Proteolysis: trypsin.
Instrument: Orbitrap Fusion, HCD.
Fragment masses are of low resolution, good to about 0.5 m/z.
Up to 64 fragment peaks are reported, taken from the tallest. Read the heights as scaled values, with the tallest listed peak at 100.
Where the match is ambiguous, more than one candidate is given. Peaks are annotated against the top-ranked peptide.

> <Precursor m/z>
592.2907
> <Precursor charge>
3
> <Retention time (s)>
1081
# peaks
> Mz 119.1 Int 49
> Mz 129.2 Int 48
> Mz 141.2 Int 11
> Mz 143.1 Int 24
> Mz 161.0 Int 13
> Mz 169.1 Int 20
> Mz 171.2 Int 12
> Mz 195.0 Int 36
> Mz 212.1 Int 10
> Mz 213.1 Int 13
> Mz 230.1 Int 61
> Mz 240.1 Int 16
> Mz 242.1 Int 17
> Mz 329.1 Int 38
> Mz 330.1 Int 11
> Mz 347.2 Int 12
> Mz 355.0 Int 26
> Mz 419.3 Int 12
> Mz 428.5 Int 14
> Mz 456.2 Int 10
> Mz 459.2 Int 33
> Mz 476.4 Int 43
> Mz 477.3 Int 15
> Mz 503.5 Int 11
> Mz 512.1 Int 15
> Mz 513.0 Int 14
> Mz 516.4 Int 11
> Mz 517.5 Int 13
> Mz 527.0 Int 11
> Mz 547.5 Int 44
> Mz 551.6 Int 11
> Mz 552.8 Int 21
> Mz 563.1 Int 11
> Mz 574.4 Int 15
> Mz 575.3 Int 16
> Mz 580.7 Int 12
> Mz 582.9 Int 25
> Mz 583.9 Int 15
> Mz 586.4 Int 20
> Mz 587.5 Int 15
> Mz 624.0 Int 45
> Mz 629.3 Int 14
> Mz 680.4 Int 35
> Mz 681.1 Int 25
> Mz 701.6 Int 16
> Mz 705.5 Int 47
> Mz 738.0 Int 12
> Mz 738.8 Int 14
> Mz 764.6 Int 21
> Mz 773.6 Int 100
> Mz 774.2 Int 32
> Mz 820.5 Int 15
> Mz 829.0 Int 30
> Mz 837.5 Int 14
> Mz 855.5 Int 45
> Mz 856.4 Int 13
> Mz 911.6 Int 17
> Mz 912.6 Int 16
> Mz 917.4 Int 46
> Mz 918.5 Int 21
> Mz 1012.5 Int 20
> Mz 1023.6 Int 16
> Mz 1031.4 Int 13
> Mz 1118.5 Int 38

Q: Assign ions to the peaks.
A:
212.1  b2-H2O+
213.1  b2-NH3+
230.1  b2+
347.2  y3+
459.2  y9++
476.4  y4+
477.3  y4+ isotope
516.4  y10++ or y15+++
527.0  b10-H2O++
547.5  y5+
586.4  prec-H2O+++
624.0  y12++
680.4  y13++
705.5  y7+
738.0  y14++
773.6  y15++
820.5  y8+
837.5  y16++
917.4  y9+
918.5  y9+ isotope
1031.4  y10+
1118.5  y11+

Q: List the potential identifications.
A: TQADLKSNPDGTAETAR
Chance of being right: 0.99